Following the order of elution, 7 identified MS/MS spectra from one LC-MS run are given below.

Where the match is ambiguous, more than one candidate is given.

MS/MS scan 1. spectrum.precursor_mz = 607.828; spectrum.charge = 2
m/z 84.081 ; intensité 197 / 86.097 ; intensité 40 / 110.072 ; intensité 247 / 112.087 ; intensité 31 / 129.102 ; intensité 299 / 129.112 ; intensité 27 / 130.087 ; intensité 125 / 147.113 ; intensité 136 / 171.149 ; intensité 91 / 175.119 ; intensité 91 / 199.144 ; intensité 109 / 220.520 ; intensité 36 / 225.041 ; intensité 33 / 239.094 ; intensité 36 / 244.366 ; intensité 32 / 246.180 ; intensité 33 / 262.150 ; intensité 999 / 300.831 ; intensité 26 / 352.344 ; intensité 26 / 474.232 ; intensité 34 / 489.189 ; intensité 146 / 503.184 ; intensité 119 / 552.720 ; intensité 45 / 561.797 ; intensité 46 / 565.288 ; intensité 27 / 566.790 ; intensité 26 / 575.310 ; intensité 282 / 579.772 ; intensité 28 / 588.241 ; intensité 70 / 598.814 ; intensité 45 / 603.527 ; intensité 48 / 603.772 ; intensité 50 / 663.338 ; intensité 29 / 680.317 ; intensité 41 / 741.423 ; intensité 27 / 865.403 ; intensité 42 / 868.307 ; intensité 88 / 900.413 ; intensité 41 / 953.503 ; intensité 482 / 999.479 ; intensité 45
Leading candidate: VVVTGREPDSR
Certainty: fairly confident
Modified residues: none; Elemental formula: C50H87N17O18; Matched intensity: 45%; Observed mass: 1213.641 Da
Labelled peaks:
m/z 84.081 ; intensité 197 = ? / 86.097 ; intensité 40 = ? / 110.072 ; intensité 247 = ? / 112.087 ; intensité 31 = immonium R-NH3 / 129.102 ; intensité 299 = ? / 129.112 ; intensité 27 = immonium R / 130.087 ; intensité 125 = ? / 147.113 ; intensité 136 = ? / 171.149 ; intensité 91 = a2 / 175.119 ; intensité 91 = y1 / 199.144 ; intensité 109 = b2 / 220.520 ; intensité 36 = ? / 225.041 ; intensité 33 = ? / 239.094 ; intensité 36 = ? / 244.366 ; intensité 32 = ? / 246.180 ; intensité 33 = ? / 262.150 ; intensité 999 = y2 / 300.831 ; intensité 26 = ? / 352.344 ; intensité 26 = ? / 474.232 ; intensité 34 = y4 / 489.189 ; intensité 146 = ? / 503.184 ; intensité 119 = ? / 552.720 ; intensité 45 = ? / 561.797 ; intensité 46 = ? / 565.288 ; intensité 27 = ? / 566.790 ; intensité 26 = ? / 575.310 ; intensité 282 = ? / 579.772 ; intensité 28 = ? / 588.241 ; intensité 70 = ? / 598.814 ; intensité 45 = ? / 603.527 ; intensité 48 = ? / 603.772 ; intensité 50 = ? / 663.338 ; intensité 29 = ? / 680.317 ; intensité 41 = ? / 741.423 ; intensité 27 = b7 / 865.403 ; intensité 42 = ? / 868.307 ; intensité 88 = ? / 900.413 ; intensité 41 = y8-NH3 / 953.503 ; intensité 482 = b9 / 999.479 ; intensité 45 = y9-NH3

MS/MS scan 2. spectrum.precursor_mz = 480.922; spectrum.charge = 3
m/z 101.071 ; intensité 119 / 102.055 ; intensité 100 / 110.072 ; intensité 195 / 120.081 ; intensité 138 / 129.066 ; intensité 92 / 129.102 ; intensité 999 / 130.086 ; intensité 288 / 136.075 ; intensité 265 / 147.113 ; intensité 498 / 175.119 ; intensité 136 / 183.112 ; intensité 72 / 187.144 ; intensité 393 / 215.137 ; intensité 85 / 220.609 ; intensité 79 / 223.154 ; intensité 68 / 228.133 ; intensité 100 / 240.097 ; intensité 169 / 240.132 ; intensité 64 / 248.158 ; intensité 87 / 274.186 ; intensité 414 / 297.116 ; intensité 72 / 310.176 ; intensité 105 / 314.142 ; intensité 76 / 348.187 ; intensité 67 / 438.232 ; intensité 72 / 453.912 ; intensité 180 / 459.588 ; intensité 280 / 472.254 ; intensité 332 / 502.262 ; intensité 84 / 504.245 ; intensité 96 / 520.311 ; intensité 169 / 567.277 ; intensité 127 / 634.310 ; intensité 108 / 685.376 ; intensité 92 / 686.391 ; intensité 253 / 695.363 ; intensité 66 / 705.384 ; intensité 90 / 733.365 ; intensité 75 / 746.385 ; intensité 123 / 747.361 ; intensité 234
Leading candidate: M[Oxidation]LRESLKEYQK
Certainty: fairly confident
Modified residues: oxidation on M1; Elemental formula: C62H105N17O20S; Matched intensity: 45%; Observed mass: 1439.744 Da
Labelled peaks:
m/z 101.071 ; intensité 119 = immonium Q / 102.055 ; intensité 100 = immonium E / 110.072 ; intensité 195 = ? / 120.081 ; intensité 138 = ? / 129.066 ; intensité 92 = ? / 129.102 ; intensité 999 = y1-H2O / 130.086 ; intensité 288 = y1-NH3 / 136.075 ; intensité 265 = immonium Y / 147.113 ; intensité 498 = y1 / 175.119 ; intensité 136 = ? / 183.112 ; intensité 72 = ? / 187.144 ; intensité 393 = ? / 215.137 ; intensité 85 = ? / 220.609 ; intensité 79 = ? / 223.154 ; intensité 68 = ? / 228.133 ; intensité 100 = ? / 240.097 ; intensité 169 = ? / 240.132 ; intensité 64 = ? / 248.158 ; intensité 87 = ? / 274.186 ; intensité 414 = ? / 297.116 ; intensité 72 = ? / 310.176 ; intensité 105 = ? / 314.142 ; intensité 76 = ? / 348.187 ; intensité 67 = y5²⁺ / 438.232 ; intensité 72 = y3 / 453.912 ; intensité 180 = ? / 459.588 ; intensité 280 = prec-CH4SO³⁺ / 472.254 ; intensité 332 = ? / 502.262 ; intensité 84 = b8²⁺ / 504.245 ; intensité 96 = y8-NH3²⁺ / 520.311 ; intensité 169 = ? / 567.277 ; intensité 127 = y4 / 634.310 ; intensité 108 = ? / 685.376 ; intensité 92 = ? / 686.391 ; intensité 253 = ? / 695.363 ; intensité 66 = y5 / 705.384 ; intensité 90 = ? / 733.365 ; intensité 75 = ? / 746.385 ; intensité 123 = b6 / 747.361 ; intensité 234 = ?

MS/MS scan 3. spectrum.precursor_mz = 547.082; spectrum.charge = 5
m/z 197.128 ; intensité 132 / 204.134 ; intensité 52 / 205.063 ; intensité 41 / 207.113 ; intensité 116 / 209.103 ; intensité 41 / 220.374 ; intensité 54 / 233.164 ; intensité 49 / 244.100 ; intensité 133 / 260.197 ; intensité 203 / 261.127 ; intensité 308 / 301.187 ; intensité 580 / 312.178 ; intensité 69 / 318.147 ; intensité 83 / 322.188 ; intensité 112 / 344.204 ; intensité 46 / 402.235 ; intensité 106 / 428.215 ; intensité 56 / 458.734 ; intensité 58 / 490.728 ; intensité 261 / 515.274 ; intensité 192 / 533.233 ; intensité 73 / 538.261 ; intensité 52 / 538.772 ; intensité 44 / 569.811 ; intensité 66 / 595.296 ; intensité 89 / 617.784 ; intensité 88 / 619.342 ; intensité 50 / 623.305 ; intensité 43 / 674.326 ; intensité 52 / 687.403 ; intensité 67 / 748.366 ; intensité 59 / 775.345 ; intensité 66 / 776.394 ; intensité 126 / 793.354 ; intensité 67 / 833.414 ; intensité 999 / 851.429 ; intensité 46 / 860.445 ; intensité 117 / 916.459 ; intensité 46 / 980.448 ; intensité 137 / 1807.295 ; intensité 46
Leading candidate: LAHPNKPKDHVFLCEGEEPKSDLK
Certainty: fairly confident
Modified residues: none; Elemental formula: C121H191N33O37S; Matched intensity: 17%; Observed mass: 2730.374 Da
Labelled peaks:
m/z 197.128 ; intensité 132 = ? / 204.134 ; intensité 52 = ? / 205.063 ; intensité 41 = ? / 207.113 ; intensité 116 = ? / 209.103 ; intensité 41 = ? / 220.374 ; intensité 54 = ? / 233.164 ; intensité 49 = ? / 244.100 ; intensité 133 = ? / 260.197 ; intensité 203 = y2 / 261.127 ; intensité 308 = ? / 301.187 ; intensité 580 = ? / 312.178 ; intensité 69 = ? / 318.147 ; intensité 83 = ? / 322.188 ; intensité 112 = b3 / 344.204 ; intensité 46 = y6²⁺ / 402.235 ; intensité 106 = ? / 428.215 ; intensité 56 = ? / 458.734 ; intensité 58 = ? / 490.728 ; intensité 261 = ? / 515.274 ; intensité 192 = b5-H2O / 533.233 ; intensité 73 = ? / 538.261 ; intensité 52 = ? / 538.772 ; intensité 44 = ? / 569.811 ; intensité 66 = b10²⁺ / 595.296 ; intensité 89 = ? / 617.784 ; intensité 88 = y11²⁺ / 619.342 ; intensité 50 = b11²⁺ / 623.305 ; intensité 43 = ? / 674.326 ; intensité 52 = y12²⁺ / 687.403 ; intensité 67 = y6 / 748.366 ; intensité 59 = ? / 775.345 ; intensité 66 = ? / 776.394 ; intensité 126 = ? / 793.354 ; intensité 67 = ? / 833.414 ; intensité 999 = ? / 851.429 ; intensité 46 = ? / 860.445 ; intensité 117 = ? / 916.459 ; intensité 46 = ? / 980.448 ; intensité 137 = ? / 1807.295 ; intensité 46 = ?

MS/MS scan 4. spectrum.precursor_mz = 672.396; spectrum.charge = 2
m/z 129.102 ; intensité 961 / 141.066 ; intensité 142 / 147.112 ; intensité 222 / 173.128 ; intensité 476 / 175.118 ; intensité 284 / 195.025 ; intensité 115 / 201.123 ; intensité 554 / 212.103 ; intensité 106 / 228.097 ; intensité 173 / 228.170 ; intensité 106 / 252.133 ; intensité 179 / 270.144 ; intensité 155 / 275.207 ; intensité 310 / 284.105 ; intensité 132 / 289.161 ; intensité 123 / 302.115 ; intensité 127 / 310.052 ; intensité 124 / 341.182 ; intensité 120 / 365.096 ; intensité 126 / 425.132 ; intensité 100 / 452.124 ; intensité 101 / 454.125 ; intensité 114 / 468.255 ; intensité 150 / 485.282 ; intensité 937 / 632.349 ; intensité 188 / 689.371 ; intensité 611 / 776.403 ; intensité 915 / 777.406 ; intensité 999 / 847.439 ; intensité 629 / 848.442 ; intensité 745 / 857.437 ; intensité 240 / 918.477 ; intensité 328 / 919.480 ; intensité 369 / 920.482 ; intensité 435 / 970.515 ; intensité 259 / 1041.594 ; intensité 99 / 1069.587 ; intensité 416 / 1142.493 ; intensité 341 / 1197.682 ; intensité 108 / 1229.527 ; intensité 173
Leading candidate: SERELLEIVKK
Certainty: fairly confident
Modified residues: none; Elemental formula: C59H106N16O19; Matched intensity: 20%; Observed mass: 1342.777 Da
Labelled peaks:
m/z 129.102 ; intensité 961 = y1-H2O / 141.066 ; intensité 142 = ? / 147.112 ; intensité 222 = y1 / 173.128 ; intensité 476 = ? / 175.118 ; intensité 284 = ? / 195.025 ; intensité 115 = ? / 201.123 ; intensité 554 = ? / 212.103 ; intensité 106 = ? / 228.097 ; intensité 173 = ? / 228.170 ; intensité 106 = ? / 252.133 ; intensité 179 = ? / 270.144 ; intensité 155 = ? / 275.207 ; intensité 310 = y2 / 284.105 ; intensité 132 = ? / 289.161 ; intensité 123 = ? / 302.115 ; intensité 127 = ? / 310.052 ; intensité 124 = ? / 341.182 ; intensité 120 = ? / 365.096 ; intensité 126 = ? / 425.132 ; intensité 100 = ? / 452.124 ; intensité 101 = ? / 454.125 ; intensité 114 = ? / 468.255 ; intensité 150 = ? / 485.282 ; intensité 937 = ? / 632.349 ; intensité 188 = ? / 689.371 ; intensité 611 = ? / 776.403 ; intensité 915 = ? / 777.406 ; intensité 999 = ? / 847.439 ; intensité 629 = ? / 848.442 ; intensité 745 = ? / 857.437 ; intensité 240 = b7 / 918.477 ; intensité 328 = ? / 919.480 ; intensité 369 = ? / 920.482 ; intensité 435 = ? / 970.515 ; intensité 259 = b8 / 1041.594 ; intensité 99 = a9 / 1069.587 ; intensité 416 = b9 / 1142.493 ; intensité 341 = ? / 1197.682 ; intensité 108 = b10 / 1229.527 ; intensité 173 = ?

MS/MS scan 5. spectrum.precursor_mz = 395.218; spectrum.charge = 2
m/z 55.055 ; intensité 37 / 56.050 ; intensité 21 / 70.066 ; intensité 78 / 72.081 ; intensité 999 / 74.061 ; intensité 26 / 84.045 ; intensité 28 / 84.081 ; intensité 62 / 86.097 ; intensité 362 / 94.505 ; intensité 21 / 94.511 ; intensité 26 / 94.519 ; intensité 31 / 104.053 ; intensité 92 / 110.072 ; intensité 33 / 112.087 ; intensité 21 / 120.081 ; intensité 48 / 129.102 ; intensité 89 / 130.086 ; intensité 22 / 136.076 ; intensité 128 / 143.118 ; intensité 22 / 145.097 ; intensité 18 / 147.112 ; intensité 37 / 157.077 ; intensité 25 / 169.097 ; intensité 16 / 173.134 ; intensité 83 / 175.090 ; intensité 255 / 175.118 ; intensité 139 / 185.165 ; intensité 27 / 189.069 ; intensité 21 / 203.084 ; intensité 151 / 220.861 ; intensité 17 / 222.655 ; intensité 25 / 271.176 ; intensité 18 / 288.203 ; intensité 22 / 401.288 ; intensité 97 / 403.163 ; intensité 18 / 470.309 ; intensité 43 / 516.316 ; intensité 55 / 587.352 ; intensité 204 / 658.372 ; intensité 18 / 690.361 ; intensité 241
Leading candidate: VCADLIR
Certainty: confident
Modified residues: none; Elemental formula: C33H60N10O10S; Matched intensity: 70%; Observed mass: 788.421 Da
Labelled peaks:
m/z 55.055 ; intensité 37 = ? / 56.050 ; intensité 21 = ? / 70.066 ; intensité 78 = ? / 72.081 ; intensité 999 = immonium V / 74.061 ; intensité 26 = ? / 84.045 ; intensité 28 = ? / 84.081 ; intensité 62 = ? / 86.097 ; intensité 362 = immonium L/I / 94.505 ; intensité 21 = ? / 94.511 ; intensité 26 = ? / 94.519 ; intensité 31 = ? / 104.053 ; intensité 92 = ? / 110.072 ; intensité 33 = ? / 112.087 ; intensité 21 = immonium R-NH3 / 120.081 ; intensité 48 = ? / 129.102 ; intensité 89 = ? / 130.086 ; intensité 22 = ? / 136.076 ; intensité 128 = ? / 143.118 ; intensité 22 = ? / 145.097 ; intensité 18 = ? / 147.112 ; intensité 37 = ? / 157.077 ; intensité 25 = ? / 169.097 ; intensité 16 = ? / 173.134 ; intensité 83 = ? / 175.090 ; intensité 255 = a2 / 175.118 ; intensité 139 = y1 / 185.165 ; intensité 27 = ? / 189.069 ; intensité 21 = ? / 203.084 ; intensité 151 = b2 / 220.861 ; intensité 17 = ? / 222.655 ; intensité 25 = ? / 271.176 ; intensité 18 = y2-NH3 / 288.203 ; intensité 22 = y2 / 401.288 ; intensité 97 = y3 / 403.163 ; intensité 18 = internal CADL / 470.309 ; intensité 43 = ? / 516.316 ; intensité 55 = y4 / 587.352 ; intensité 204 = y5 / 658.372 ; intensité 18 = ? / 690.361 ; intensité 241 = y6

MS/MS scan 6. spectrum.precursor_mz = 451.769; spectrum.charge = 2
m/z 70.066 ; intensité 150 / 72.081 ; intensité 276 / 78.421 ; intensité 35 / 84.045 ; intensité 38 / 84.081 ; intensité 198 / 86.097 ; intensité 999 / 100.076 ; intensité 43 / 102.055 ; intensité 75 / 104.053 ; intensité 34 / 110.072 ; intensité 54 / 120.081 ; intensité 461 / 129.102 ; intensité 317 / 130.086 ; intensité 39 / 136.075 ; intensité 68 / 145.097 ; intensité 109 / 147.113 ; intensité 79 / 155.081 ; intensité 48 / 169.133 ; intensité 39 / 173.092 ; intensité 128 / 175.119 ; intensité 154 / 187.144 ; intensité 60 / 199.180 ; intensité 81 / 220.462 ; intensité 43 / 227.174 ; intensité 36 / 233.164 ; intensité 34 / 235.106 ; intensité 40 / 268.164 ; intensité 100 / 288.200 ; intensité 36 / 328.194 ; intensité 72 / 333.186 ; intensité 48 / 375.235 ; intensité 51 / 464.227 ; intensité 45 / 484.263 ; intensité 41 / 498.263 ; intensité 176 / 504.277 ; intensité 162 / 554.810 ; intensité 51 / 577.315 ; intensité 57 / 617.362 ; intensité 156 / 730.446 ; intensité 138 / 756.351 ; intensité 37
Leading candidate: ATLLESIR
Certainty: confident
Modified residues: none; Elemental formula: C39H71N11O13; Matched intensity: 48%; Observed mass: 901.523 Da
Labelled peaks:
m/z 70.066 ; intensité 150 = ? / 72.081 ; intensité 276 = ? / 78.421 ; intensité 35 = ? / 84.045 ; intensité 38 = immonium E-H2O / 84.081 ; intensité 198 = ? / 86.097 ; intensité 999 = immonium L/I / 100.076 ; intensité 43 = ? / 102.055 ; intensité 75 = immonium E / 104.053 ; intensité 34 = ? / 110.072 ; intensité 54 = ? / 120.081 ; intensité 461 = ? / 129.102 ; intensité 317 = ? / 130.086 ; intensité 39 = ? / 136.075 ; intensité 68 = ? / 145.097 ; intensité 109 = a2 / 147.113 ; intensité 79 = ? / 155.081 ; intensité 48 = b2-H2O / 169.133 ; intensité 39 = ? / 173.092 ; intensité 128 = b2 / 175.119 ; intensité 154 = y1 / 187.144 ; intensité 60 = ? / 199.180 ; intensité 81 = internal LL-CO / 220.462 ; intensité 43 = ? / 227.174 ; intensité 36 = internal LL / 233.164 ; intensité 34 = ? / 235.106 ; intensité 40 = ? / 268.164 ; intensité 100 = b3-H2O / 288.200 ; intensité 36 = y2 / 328.194 ; intensité 72 = ? / 333.186 ; intensité 48 = ? / 375.235 ; intensité 51 = y3 / 464.227 ; intensité 45 = ? / 484.263 ; intensité 41 = ? / 498.263 ; intensité 176 = ? / 504.277 ; intensité 162 = y4 / 554.810 ; intensité 51 = ? / 577.315 ; intensité 57 = ? / 617.362 ; intensité 156 = y5 / 730.446 ; intensité 138 = y6 / 756.351 ; intensité 37 = ?

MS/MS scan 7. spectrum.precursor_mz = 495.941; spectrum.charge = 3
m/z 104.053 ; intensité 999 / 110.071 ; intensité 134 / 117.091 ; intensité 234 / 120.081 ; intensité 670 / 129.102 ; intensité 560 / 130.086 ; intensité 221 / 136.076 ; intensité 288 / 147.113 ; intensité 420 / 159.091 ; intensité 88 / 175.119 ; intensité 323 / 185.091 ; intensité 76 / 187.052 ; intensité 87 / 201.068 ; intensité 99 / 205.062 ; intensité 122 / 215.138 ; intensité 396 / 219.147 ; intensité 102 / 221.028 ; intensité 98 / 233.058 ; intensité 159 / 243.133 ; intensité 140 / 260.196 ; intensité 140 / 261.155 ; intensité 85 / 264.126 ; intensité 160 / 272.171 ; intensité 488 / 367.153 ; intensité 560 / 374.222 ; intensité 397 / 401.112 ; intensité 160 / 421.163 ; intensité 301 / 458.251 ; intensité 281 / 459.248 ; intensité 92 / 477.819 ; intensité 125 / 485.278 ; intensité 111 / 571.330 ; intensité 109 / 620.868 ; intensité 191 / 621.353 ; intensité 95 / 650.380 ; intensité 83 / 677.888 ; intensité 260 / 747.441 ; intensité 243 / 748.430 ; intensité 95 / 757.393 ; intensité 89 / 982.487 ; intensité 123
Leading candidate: MNSDRVPDVVLIK
Certainty: fairly confident
Modified residues: none; Elemental formula: C64H112N18O20S; Matched intensity: 30%; Observed mass: 1484.801 Da
Labelled peaks:
m/z 104.053 ; intensité 999 = immonium M / 110.071 ; intensité 134 = ? / 117.091 ; intensité 234 = ? / 120.081 ; intensité 670 = ? / 129.102 ; intensité 560 = y1-H2O / 130.086 ; intensité 221 = y1-NH3 / 136.076 ; intensité 288 = ? / 147.113 ; intensité 420 = y1 / 159.091 ; intensité 88 = ? / 175.119 ; intensité 323 = ? / 185.091 ; intensité 76 = ? / 187.052 ; intensité 87 = ? / 201.068 ; intensité 99 = ? / 205.062 ; intensité 122 = ? / 215.138 ; intensité 396 = ? / 219.147 ; intensité 102 = ? / 221.028 ; intensité 98 = ? / 233.058 ; intensité 159 = ? / 243.133 ; intensité 140 = ? / 260.196 ; intensité 140 = y2 / 261.155 ; intensité 85 = ? / 264.126 ; intensité 160 = ? / 272.171 ; intensité 488 = ? / 367.153 ; intensité 560 = ? / 374.222 ; intensité 397 = ? / 401.112 ; intensité 160 = ? / 421.163 ; intensité 301 = ? / 458.251 ; intensité 281 = ? / 459.248 ; intensité 92 = ? / 477.819 ; intensité 125 = ? / 485.278 ; intensité 111 = ? / 571.330 ; intensité 109 = ? / 620.868 ; intensité 191 = y11²⁺ / 621.353 ; intensité 95 = ? / 650.380 ; intensité 83 = ? / 677.888 ; intensité 260 = y12²⁺ / 747.441 ; intensité 243 = ? / 748.430 ; intensité 95 = ? / 757.393 ; intensité 89 = ? / 982.487 ; intensité 123 = ?

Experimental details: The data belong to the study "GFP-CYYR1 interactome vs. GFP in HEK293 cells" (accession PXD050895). Taxonomy: Homo sapiens. For digestion, trypsin was used. Fragmentation by HCD; spectra measured on Q Exactive HF-X.